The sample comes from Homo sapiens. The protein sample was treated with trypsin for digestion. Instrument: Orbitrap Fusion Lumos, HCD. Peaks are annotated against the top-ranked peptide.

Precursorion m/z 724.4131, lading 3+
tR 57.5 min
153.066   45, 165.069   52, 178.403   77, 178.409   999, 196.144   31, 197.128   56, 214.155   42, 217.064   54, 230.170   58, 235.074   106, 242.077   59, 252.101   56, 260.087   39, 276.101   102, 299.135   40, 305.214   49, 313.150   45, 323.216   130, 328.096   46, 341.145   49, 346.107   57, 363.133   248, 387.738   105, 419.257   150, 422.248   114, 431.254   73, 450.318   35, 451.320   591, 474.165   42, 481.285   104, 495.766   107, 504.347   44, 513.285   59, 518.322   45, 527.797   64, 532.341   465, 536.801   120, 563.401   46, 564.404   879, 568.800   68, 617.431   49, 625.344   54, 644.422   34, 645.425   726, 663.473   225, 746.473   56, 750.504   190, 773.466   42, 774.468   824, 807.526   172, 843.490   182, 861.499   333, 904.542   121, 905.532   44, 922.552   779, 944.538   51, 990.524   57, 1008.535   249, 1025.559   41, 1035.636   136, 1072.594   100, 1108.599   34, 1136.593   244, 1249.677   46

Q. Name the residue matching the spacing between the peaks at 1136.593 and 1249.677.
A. That is a gap of 113.084, so it matches leucine or isoleucine (L/I) (residue mass 113.084).

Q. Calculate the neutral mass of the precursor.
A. Computed: 2170.217 Da. Method: (m/z − 1.00728) × 3.

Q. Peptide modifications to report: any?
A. Yes, report a TMTpro tag on the N-terminus, oxidation on M6, deamidation on N9 and a TMTpro tag on K14.

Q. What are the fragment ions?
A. 451.320 = y1 +K[TMTpro] | 564.404 = y2 +L | 663.473 = y3 +V | 750.504 = y4 +S | 807.526 = y5 +G | 922.552 = y6 +N[Deamidated] | 1035.636 = y7 +I | 518.322 = y7++ | 419.257 = b1 +[TMTpro]-N | 532.341 = b2 +L | 645.425 = b3 +I | 774.468 = b4 +E | 861.499 = b5 +S | 1008.535 = b6 +M[Oxidation] | 1136.593 = b7 +Q | 1249.677 = b8 +I | 904.542 = y6-H2O | 905.532 = y6-NH3 | 843.490 = b5-H2O | 944.538 = b6-CH4SO | 990.524 = b6-H2O | 1072.594 = b7-CH4SO | 504.347 = a2 | 617.431 = a3 | 746.473 = a4 | 1108.599 = a7 | 217.064 = SM[Oxidation]-H2O internal | 235.074 = SM[Oxidation] internal | 242.077 = N[Deamidated]GS-H2O internal | 260.087 = N[Deamidated]GS internal | 276.101 = M[Oxidation]Q internal | 363.133 = SM[Oxidation]Q internal | 305.214 = cleaved tag

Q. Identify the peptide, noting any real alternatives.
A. [TMTpro]-NLIESM[Oxidation]QIN[Deamidated]GSVLK[TMTpro]
Posterior probability: 99%
Lower-ranked matches: none close

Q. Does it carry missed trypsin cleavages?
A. It has none.

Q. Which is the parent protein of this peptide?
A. Trifunctional purine biosynthetic protein adenosine-3 (GART, P22102), residues 780 to 793.

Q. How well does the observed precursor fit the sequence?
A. Taking 724.4128 as the calculated m/z, the error equals +0.5 ppm.